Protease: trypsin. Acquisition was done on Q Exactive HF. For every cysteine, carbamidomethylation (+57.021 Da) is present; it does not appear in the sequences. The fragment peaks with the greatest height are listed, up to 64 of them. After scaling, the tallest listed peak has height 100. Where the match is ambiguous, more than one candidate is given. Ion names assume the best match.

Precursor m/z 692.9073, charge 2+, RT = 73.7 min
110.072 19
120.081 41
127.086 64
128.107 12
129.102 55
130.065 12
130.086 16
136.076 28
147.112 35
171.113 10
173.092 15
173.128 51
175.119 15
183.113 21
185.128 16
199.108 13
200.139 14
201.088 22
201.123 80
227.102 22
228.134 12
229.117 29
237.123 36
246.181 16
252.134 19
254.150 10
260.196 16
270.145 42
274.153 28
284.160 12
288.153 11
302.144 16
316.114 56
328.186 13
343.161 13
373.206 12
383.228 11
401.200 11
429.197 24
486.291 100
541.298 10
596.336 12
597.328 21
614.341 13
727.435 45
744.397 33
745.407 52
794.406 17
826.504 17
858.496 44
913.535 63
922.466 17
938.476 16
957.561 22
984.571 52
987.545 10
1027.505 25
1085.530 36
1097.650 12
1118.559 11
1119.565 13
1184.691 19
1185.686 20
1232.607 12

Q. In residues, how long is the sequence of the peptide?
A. The peptide is 13 residues long.

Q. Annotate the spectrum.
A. {"y1-H2O": 129.102, "y1-NH3": 130.086, "y1": 147.112, "a2": 173.128, "b2-H2O": 183.113, "b2": 201.123, "y2": 260.196, "b3-H2O": 270.145, "b3": 288.153, "internal TSLA": 373.206, "b4-H2O": 383.228, "y4": 486.291, "b6-H2O": 541.298, "y5-H2O": 596.336, "y5-NH3": 597.328, "y6": 727.435, "y7": 826.504, "y8": 913.535, "y9": 984.571, "y10": 1097.650, "y11": 1184.691, "y11 isotope": 1185.686}

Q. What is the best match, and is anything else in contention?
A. VTSLASVLQPELK [high]